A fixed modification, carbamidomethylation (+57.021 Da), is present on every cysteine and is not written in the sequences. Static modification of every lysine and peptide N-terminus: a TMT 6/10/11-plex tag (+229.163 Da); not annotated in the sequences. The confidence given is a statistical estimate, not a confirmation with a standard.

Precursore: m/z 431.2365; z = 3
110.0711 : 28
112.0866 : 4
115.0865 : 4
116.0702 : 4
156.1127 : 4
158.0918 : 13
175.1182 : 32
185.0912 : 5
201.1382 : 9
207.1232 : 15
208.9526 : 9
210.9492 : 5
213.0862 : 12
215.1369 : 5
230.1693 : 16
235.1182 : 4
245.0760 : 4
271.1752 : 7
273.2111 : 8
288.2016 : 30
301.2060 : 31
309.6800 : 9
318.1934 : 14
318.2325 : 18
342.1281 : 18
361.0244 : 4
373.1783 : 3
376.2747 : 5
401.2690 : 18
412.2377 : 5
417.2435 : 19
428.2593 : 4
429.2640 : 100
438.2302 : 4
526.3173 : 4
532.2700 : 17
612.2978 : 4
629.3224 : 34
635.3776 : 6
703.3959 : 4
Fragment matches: y1 +R at 175.1182, y2 +I at 288.2016, y3 +E at 417.2435, y4 +D at 532.2700, y5 +P at 629.3224, b1 +A at 301.2060, b2 +Q at 429.2640, b3 +P at 526.3173, b6++ +HPD at 438.2302, y1-NH3 at 158.0918, y2-NH3 at 271.1752, y5-NH3 at 612.2978, b2-NH3 at 412.2377, a1 at 273.2111, a2 at 401.2690, int PD-CO at 185.0912, int PH-CO at 207.1232, int PD at 213.0862, int PH at 235.1182, int DE at 245.0760, int PDE at 342.1281, H immonium at 110.0711, R-NH3 immonium at 112.0866, intact tag at 230.1693
Plausible peptides:
  AQPHPDEIR (confidence 0.99)
Modified residues: only the fixed ones
Molecular formula: C53[13C]4H91N16[15N]O17
Cleavages seen: 8 of 8
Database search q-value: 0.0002
Species: Chlamydomonas reinhardtii

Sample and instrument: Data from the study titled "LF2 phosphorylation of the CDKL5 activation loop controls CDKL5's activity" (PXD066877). organism=Chlamydomonas reinhardtii. Recorded for this sample: method: TMT 6-plex, Q Exactive Plus. Digestion: trypsin. The method of fragmentation was HCD.